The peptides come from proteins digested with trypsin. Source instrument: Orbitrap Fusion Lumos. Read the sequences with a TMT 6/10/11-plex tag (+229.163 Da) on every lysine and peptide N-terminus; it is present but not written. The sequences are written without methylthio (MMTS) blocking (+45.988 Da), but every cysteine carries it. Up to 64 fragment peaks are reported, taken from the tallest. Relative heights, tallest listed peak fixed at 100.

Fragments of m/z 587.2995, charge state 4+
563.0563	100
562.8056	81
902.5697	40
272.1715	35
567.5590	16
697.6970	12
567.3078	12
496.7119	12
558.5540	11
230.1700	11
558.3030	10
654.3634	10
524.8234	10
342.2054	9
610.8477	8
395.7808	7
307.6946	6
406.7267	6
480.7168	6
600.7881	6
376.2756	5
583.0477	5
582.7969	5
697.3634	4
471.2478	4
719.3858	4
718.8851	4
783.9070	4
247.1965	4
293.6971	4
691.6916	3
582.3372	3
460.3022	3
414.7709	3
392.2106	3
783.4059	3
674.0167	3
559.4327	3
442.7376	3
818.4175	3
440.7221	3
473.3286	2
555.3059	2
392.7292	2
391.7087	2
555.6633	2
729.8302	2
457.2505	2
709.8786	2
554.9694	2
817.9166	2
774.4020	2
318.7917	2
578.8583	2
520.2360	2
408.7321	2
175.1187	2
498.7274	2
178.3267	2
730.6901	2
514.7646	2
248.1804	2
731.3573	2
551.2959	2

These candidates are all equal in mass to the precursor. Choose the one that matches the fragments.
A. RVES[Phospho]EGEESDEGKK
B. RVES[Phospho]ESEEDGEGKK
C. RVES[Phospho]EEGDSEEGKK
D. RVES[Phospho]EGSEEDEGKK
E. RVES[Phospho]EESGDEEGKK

E fits best. The counts of b and y ions that match are 6 for A, 7 for B, 9 for C, 7 for D and 11 for E.

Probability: 99%
Fragment assignments: 376.2756 = y1 +K; 395.7808 = y3²⁺ +GK; 460.3022 = y4²⁺ +E; 524.8234 = y5²⁺ +E; 582.3372 = y6²⁺ +D; 610.8477 = y7²⁺ +G; 654.3634 = y8²⁺ +S; 718.8851 = y9²⁺ +E; 783.4059 = y10²⁺ +E; 307.6946 = b3²⁺ +RVE; 520.2360 = b6²⁺ +S[Phospho]EE; 902.5697 = y4-NH3; 709.8786 = y9-H2O²⁺; 774.4020 = y10-H2O²⁺; 817.9166 = y11-H3PO4²⁺; 342.2054 = b4-H3PO4²⁺; 406.7267 = b5-H3PO4²⁺; 471.2478 = b6-H3PO4²⁺; 514.7646 = b7-H3PO4²⁺; 600.7881 = b9-H3PO4²⁺; 729.8302 = b11-H3PO4²⁺; 562.8056 = prec-H3PO4⁴⁺; 582.7969 = prec-H2O⁴⁺; 583.0477 = prec-NH3⁴⁺; 230.1700 = whole tag; 563.0563 = prec-H3PO4⁴⁺ iso1; 719.3858 = y9²⁺ iso1; 783.9070 = y10²⁺ iso1; 818.4175 = y11-H3PO4²⁺ iso1